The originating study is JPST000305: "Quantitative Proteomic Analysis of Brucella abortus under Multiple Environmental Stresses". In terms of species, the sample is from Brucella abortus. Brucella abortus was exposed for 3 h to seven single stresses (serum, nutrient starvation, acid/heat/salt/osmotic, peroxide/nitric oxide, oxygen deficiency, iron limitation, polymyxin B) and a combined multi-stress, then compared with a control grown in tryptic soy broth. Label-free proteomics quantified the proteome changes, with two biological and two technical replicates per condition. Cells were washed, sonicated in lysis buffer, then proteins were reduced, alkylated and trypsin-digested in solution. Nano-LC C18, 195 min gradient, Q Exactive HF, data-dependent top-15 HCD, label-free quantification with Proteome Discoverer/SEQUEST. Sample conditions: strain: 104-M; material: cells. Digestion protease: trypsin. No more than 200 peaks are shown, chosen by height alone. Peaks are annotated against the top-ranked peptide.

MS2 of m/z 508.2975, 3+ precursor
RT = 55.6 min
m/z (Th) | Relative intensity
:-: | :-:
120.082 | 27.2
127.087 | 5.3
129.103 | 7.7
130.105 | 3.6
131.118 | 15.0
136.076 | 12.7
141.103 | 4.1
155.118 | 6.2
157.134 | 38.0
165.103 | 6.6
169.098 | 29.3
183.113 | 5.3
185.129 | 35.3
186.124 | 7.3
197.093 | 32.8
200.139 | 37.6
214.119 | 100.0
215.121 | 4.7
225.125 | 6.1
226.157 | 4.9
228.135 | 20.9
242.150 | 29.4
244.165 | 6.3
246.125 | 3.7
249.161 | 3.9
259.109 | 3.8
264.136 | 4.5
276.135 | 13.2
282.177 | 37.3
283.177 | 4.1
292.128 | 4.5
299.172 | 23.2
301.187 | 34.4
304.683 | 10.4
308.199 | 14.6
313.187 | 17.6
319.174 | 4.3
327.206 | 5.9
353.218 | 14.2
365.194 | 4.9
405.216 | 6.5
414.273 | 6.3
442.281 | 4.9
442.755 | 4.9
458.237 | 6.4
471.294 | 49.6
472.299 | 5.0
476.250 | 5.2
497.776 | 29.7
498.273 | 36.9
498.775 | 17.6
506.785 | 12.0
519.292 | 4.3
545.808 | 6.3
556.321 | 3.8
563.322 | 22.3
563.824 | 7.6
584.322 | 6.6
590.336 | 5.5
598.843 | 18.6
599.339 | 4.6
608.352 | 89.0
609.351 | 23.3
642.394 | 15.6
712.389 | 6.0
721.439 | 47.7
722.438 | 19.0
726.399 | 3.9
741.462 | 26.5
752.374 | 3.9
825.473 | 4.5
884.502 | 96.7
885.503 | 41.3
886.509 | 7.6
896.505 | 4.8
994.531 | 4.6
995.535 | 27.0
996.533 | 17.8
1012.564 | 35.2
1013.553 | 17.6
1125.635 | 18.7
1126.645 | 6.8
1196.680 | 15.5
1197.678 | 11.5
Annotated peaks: y2 +PK 244.165, y3 +G 301.187, y4 +I 414.273, y5 +G 471.294, y6 +H 608.352, y6(2+) 304.683, y7 +I 721.439, y8 +Y 884.502, y8(2+) 442.755, y9 +Q 1012.564, y10 +L 1125.635, y10(2+) 563.322, y11 +A 1196.680, y11(2+) 598.843, b2 +VN 214.119, b3 +I 327.206, y1-18 129.103, y2-18 226.157, y3-18 283.177, y9-17 995.535, y9-17(2+) 498.273, y11-17(2+) 590.336, b2-17 197.093, a2 186.124, internal-IA-28 157.134, internal-IA 185.129, internal-NI-28 200.139, internal-NI 228.135, internal-LQ 242.150, internal-QY-28 264.136, internal-QY 292.128, internal-NIA 299.172, internal-ALQ 313.187, internal-HGIG 365.194, internal-LQY 405.216, internal-ALQY 476.250, immonium Y 136.076, b2+i 215.121, y5+i 472.299, y9-17(2+)+i 498.775, y10(2+)+i 563.824, y6+i 609.351, y7+i 722.438, y8+i 885.503, y8+2i 886.509, y9-17+i 996.533, y10+i 1126.645, y11+i 1197.678
First choice: VNIALQYIHGIGPK
Reliability: 0.99
Runners-up: none in contention
PTMs: none | Formula: C71H115N19O18 | Precursor error: +2.6 ppm | Matched intensity: 75% | Bonds covered: 11 of 13 | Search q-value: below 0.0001 | Source protein: Small ribosomal subunit protein uS13 (rpsM, Q57CT0) | Species: Brucella abortus | Neutral mass: 1521.871 Da